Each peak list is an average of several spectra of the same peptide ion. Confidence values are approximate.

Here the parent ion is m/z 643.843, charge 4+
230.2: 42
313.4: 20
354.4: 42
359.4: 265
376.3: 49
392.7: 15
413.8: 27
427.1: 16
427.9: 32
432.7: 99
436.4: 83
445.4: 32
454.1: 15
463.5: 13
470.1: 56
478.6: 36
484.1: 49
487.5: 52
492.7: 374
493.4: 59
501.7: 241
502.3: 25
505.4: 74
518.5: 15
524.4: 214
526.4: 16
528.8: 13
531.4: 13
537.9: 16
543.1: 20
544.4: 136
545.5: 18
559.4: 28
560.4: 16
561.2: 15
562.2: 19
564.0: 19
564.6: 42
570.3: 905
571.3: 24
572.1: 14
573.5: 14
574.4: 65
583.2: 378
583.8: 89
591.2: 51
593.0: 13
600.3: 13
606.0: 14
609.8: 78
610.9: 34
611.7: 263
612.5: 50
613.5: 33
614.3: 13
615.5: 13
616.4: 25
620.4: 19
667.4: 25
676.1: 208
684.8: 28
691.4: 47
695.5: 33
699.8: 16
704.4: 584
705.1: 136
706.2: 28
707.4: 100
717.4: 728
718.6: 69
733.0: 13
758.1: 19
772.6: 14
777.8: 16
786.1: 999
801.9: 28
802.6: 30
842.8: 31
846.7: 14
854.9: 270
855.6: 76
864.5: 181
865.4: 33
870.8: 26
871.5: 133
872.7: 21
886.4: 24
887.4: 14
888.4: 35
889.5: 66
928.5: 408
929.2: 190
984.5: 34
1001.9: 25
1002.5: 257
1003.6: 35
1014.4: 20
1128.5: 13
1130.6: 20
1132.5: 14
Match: (tmt)-GNGTGGESIYGEK(tmt)FPDEK(tmt) - high
Molecular formula: C105[13C]12H181N24[15N]3O37 | Share of listed intensity explained: 64% | Backbone bonds with an ion: 11 of 17 | Order not fixed by the main ion series: G1-T4, G6-E7, E12-K13, P15-D16
Fragment matches:
y4^2 or y1-NH3	359.4
y1	376.3
y5^2	432.7
b9-H2O^2	492.7
b9^2	501.7
y2	505.4
y9^3	524.4
b4	559.4
b10^2	583.2
y6^2 or b11^2	611.7
b5	616.4
y7^2	676.1
y8^2	704.4
y4	717.4
y4 iso1	718.6
y9^2	786.1
b7	802.6
y10^2	842.8
b13^2	854.9
y5	864.5
y5 iso1	865.4
b8-H2O	871.5
b8-H2O iso1	872.7
b8	889.5
b14^2	928.5
b9-H2O	984.5
b9	1002.5
b9 iso1	1003.6

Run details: The sample was prepared from Zea mays. Fragmentation mode: CID. Fragment m/z values are accurate only to about 0.5.